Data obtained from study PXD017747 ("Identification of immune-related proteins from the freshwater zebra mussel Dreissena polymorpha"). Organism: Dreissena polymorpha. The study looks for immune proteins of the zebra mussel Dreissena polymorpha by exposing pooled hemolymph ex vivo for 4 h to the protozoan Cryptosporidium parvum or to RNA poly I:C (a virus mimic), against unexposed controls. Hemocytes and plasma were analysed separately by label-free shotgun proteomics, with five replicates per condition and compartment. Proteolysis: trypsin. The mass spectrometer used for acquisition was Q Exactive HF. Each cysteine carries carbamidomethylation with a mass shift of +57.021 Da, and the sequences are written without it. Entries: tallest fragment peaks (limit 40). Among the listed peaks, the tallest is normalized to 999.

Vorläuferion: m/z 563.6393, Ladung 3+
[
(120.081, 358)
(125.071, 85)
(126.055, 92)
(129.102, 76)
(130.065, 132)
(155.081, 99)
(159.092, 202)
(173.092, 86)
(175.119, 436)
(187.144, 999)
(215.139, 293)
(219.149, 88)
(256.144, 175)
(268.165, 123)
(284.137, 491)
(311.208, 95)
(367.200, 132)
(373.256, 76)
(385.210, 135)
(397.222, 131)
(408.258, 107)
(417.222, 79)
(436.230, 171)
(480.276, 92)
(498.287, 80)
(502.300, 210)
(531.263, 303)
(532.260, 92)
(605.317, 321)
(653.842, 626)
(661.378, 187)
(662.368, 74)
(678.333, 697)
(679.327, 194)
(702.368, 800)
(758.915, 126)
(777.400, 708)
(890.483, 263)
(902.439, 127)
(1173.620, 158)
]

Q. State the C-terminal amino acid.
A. Arginine, written R.

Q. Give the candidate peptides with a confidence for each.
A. TITSIPWIVFNNQR
Posterior probability: 0.90

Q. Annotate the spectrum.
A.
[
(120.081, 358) imm. F
(125.071, 85) unassigned
(126.055, 92) unassigned
(129.102, 76) unassigned
(130.065, 132) unassigned
(155.081, 99) unassigned
(159.092, 202) imm. W
(173.092, 86) unassigned
(175.119, 436) y1+
(187.144, 999) a2+
(215.139, 293) b2+
(219.149, 88) unassigned
(256.144, 175) unassigned
(268.165, 123) unassigned
(284.137, 491) unassigned
(311.208, 95) unassigned
(367.200, 132) unassigned
(373.256, 76) unassigned
(385.210, 135) b4-H2O+
(397.222, 131) internal-IPW
(408.258, 107) unassigned
(417.222, 79) y3+
(436.230, 171) unassigned
(480.276, 92) unassigned
(498.287, 80) unassigned
(502.300, 210) unassigned
(531.263, 303) y4+
(532.260, 92) unassigned
(605.317, 321) unassigned
(653.842, 626) unassigned
(661.378, 187) unassigned
(662.368, 74) unassigned
(678.333, 697) y5+
(679.327, 194) unassigned
(702.368, 800) unassigned
(758.915, 126) unassigned
(777.400, 708) y6+
(890.483, 263) y7+
(902.439, 127) unassigned
(1173.620, 158) y9+
]

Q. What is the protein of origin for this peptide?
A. Uncharacterized protein (DPMN_037633, A0A9D4MFQ2), residues 78 to 91.

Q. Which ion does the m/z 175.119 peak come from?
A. m/z 175.119 is labelled y1+, which refers to the last residue (R), charge 1+.

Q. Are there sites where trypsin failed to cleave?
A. Zero.